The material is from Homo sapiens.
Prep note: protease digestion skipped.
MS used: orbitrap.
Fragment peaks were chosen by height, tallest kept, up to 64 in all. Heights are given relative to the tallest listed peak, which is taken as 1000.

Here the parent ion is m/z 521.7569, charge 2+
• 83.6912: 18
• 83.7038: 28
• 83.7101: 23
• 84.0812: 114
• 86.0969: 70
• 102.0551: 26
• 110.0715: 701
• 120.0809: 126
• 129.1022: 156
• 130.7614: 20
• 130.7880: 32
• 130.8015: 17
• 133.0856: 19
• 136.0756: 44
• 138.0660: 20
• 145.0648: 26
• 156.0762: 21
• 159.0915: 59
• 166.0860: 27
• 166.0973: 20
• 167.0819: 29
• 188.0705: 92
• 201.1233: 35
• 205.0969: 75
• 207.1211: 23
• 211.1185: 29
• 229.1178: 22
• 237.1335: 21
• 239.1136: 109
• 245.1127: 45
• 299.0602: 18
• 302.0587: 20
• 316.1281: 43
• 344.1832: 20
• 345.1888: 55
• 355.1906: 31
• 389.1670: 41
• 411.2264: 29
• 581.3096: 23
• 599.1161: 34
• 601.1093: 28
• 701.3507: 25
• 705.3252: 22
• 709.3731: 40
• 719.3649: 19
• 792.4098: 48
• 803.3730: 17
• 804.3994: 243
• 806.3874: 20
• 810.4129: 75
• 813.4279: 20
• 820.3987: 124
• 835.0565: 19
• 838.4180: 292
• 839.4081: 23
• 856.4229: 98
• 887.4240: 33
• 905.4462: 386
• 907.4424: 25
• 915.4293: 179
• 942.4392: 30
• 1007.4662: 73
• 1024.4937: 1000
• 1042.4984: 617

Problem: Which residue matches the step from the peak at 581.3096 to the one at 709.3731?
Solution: The observed gap, 128.0635, agrees with the residue mass of glutamine (Q), 128.0586.

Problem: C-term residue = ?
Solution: W (tryptophan).

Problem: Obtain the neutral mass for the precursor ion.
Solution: Take the m/z, subtract 1.00728, multiply what remains by 2, and you get 1041.499 Da.

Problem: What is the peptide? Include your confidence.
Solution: {"HTVRSQEW": "secure, 99%"}

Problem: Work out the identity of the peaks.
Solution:
- y1, 205.0969
- y5, 705.3252
- y6, 804.3994
- y7, 905.4462
- b2, 239.1136
- b5, 581.3096
- b6, 709.3731
- b6²⁺, 355.1906
- b7, 838.4180
- y2-H2O, 316.1281
- b7-H2O, 820.3987
- a2, 211.1185
- p, 1042.4984
- Imm-E, 102.0551
- Imm-H, 110.0715
- Imm-W, 159.0915

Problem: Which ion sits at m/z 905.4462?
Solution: The ion y7 gives the peak at m/z 905.4462; it corresponds to the last 7 residues (TVRSQEW), charge 1+.

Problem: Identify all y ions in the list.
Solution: y1, y5, y6 and y7.